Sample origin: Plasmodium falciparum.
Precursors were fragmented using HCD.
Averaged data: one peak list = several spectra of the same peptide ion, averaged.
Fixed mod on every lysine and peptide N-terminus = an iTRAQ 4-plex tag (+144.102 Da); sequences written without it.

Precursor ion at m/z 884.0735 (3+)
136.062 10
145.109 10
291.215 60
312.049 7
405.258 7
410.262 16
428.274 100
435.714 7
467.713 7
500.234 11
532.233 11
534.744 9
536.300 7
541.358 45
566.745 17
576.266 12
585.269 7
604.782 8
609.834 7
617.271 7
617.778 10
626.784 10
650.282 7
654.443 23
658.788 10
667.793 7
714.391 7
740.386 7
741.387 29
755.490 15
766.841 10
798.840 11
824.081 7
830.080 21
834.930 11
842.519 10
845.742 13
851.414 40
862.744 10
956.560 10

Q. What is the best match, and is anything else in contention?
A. M(+15.99)RNEENES(+79.97)TTFDNSTLIHK
Probability: 95%

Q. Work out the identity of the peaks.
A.
- 291.215: y1
- 428.274: y2
- 541.358: y3
- 654.443: y4
- 755.490: y5
- 842.519: y6
- 956.560: y7
- 536.300: y8^2+
- 609.834: y9^2+
- 467.713: b6^2+
- 532.233: b7^2+
- 410.262: y2-H2O
- 566.745: b8-H3PO4^2+
- 617.271: b9-H3PO4^2+
- 667.793: b10-H3PO4^2+
- 798.840: b12-H3PO4^2+
- 851.414: parent-H3PO4^3+
- 862.744: parent-CH4SO^3+
- 145.109: tag ion
- 617.778: b9-H3PO4^2+ isotope

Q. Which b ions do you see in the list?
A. b6 and b7.

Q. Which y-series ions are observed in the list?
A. y1, y2, y3, y4, y5, y6, y7, y8 and y9.